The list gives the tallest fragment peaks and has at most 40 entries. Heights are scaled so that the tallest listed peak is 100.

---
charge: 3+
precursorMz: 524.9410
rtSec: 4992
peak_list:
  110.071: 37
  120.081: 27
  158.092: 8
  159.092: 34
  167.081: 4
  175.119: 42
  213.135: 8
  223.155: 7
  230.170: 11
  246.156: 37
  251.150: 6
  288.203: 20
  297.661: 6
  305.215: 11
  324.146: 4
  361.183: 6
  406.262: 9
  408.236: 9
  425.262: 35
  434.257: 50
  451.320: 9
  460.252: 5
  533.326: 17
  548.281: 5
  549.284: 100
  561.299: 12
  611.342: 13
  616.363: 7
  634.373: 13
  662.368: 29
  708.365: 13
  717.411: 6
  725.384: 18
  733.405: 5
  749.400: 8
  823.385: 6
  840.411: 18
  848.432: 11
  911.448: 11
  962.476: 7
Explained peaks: 175.12 = y1; 288.20 = y2; 425.26 = y3; 213.14 = y3++; 611.34 = y4; 725.38 = y5; 840.41 = y6; 911.45 = y7; 434.26 = b1; 549.28 = b2; 662.37 = b3; 733.41 = b4; 848.43 = b5; 962.48 = b6; 158.09 = y1-NH3; 408.24 = y3-NH3; 297.66 = y4-NH3++; 823.39 = y6-NH3; 406.26 = a1; 634.37 = a3; 223.16 = int HI-CO; 251.15 = int HI; 324.15 = int WH; 110.07 = H immonium; 159.09 = W immonium; 305.22 = intact tag
Top hit: (tmtpro)-EDLADNWHIR
Reliability: 0.99
Modifications: a TMTpro tag on the N-terminus
Calculated mass: 1571.8017 Da
Mass error: -0.3 ppm
Explained intensity: 76%
Protein's organism: Homo sapiens
Observed mass: 1571.801 Da
Order taken from the database: none

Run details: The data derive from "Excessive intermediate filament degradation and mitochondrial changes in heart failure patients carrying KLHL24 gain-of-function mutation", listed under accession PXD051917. The sample originates from Homo sapiens. Protein digestion was performed with trypsin. The instrument was Orbitrap Exploris 480, and the fragmentation method was HCD.